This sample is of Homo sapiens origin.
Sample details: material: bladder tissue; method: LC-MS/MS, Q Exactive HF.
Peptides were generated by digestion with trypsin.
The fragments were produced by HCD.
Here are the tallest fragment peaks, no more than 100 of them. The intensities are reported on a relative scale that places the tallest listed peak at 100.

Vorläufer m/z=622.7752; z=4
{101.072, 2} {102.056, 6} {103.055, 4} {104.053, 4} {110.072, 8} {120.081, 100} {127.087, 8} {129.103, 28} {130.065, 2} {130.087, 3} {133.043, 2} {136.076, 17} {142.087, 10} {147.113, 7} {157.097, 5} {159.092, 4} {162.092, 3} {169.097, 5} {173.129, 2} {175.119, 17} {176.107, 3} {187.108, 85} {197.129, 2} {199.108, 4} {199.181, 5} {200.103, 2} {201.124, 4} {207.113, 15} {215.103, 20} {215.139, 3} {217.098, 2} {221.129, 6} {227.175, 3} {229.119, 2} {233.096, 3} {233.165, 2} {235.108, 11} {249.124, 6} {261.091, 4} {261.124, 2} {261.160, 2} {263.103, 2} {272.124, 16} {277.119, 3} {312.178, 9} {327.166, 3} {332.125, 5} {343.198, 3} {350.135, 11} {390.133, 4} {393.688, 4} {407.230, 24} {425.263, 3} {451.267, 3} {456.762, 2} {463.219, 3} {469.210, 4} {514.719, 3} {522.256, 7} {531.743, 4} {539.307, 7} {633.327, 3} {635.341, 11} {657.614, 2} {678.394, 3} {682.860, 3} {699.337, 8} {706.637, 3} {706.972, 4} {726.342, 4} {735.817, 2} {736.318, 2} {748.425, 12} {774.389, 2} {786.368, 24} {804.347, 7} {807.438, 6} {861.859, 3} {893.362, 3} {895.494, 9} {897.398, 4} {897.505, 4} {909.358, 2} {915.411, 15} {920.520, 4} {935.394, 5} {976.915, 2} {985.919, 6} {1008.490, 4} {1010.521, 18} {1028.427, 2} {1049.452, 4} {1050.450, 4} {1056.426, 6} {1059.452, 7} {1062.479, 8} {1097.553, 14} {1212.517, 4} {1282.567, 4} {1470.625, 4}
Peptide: DVGVFTFDHGMGYFESC[Carbamidomethyl]NIHR
Match confidence: 0.99
Other possibilities: n/a
Calculated mass: 2487.0736 Da; Share of listed intensity explained: 61%; Backbone bonds with an ion: 17 of 20
Interpreted peaks: 120.08: F immonium; 187.11: a2; 129.10: VG-CO internal; 786.37: y6; 215.10: b2; 136.08: Y immonium; 175.12: y1; 272.12: b3; 915.41: y7; 235.11: FD-CO internal; 312.18: y2; 110.07: H immonium; 1062.48: y8; 699.34: y5; 804.35: y13^2; 539.31: y4; 1059.45: y17^2; 221.13: FT-CO internal; 102.06: E immonium; 249.12: FT internal; 985.92: y16^2; 157.10: VG internal; 935.39: y15^2; 706.97: y17^3 iso1; 393.69: y6^2; 1050.45: y17-H2O^2; 104.05: M immonium; 897.40: y7-H2O; 1282.57: y10; 1470.63: y12; 531.74: y8^2; 861.86: y14^2; 425.26: y3; 706.64: y17^3; 277.12: FE internal; 736.32: y12^2 iso1; 735.82: y12^2; 657.61: y16^3; 976.92: y16-H2O^2; 263.10: FD internal; 133.04: C(cam) immonium